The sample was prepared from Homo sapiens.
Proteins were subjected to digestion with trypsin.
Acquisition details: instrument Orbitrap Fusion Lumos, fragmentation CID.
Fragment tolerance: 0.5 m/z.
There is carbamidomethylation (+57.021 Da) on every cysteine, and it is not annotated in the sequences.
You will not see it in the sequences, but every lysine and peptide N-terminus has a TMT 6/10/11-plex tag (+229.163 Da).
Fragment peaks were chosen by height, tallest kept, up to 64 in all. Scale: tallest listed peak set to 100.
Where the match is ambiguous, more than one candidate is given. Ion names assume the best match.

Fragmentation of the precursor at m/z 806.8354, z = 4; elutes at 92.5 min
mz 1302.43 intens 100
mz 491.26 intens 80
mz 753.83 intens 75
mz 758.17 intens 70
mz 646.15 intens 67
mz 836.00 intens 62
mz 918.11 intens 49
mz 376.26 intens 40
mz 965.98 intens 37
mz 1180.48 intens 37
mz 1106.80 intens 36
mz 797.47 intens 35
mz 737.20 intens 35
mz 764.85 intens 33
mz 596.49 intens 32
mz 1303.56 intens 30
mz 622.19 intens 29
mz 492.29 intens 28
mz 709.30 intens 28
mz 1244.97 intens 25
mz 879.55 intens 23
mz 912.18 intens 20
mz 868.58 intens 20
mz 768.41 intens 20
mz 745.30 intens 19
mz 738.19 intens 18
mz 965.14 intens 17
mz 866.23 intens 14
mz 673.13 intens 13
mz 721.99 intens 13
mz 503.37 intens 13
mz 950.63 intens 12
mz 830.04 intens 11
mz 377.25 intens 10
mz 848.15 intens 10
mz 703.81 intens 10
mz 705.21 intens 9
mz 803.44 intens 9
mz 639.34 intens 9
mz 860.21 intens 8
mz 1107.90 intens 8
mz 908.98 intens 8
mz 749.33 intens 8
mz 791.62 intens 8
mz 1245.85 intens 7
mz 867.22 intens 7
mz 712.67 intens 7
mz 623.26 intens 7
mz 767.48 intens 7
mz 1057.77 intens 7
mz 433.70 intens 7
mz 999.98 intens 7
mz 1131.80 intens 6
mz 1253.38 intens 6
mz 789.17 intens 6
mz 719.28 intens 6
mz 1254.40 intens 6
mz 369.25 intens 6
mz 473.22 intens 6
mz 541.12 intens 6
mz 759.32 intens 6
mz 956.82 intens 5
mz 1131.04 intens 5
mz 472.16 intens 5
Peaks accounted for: {"y1": 376.26, "y2": 491.26, "y3": 622.19, "y4": 737.20, "y4^2": 369.25, "y5": 866.23, "y5^2": 433.70, "b6^2": 503.37, "b8^2": 596.49, "b9^2": 646.15, "b10^2": 703.81, "b13^2": 908.98, "b14^2": 965.14, "b16^2": 1106.80, "b18^2": 1244.97, "b19^2": 1302.43, "y2-H2O": 473.22, "y4-H2O": 719.28, "b13-H3PO4^2": 860.21, "b15-H3PO4^2": 999.98, "b16-H3PO4^2": 1057.77, "b17-H3PO4^2": 1131.04, "b19-H3PO4^2": 1253.38, "y1 isotope": 377.25, "y2 isotope": 492.29, "y3 isotope": 623.26, "y4 isotope": 738.19, "y5 isotope": 867.22}
Match: REFVEDGEVDES(+79.97)DIS(+79.97)DFEDMDK
Conf.: 99%
Modifications: phosphorylation on S12 and phosphorylation on S15 | Chemical formula: C124[13C]8H202N28[15N]2O57P2S | Theoretical neutral mass: 3223.3235 Da | Cleavages seen: 12 of 21 | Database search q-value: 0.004 | Protein match: Protein MAK16 homolog (MAK16, Q9BXY0) | Organism: Homo sapiens | Neutral mass: 3223.312 Da | Residues the ladder does not order: R1-D6, G7-E8, E11-D13, S15-D16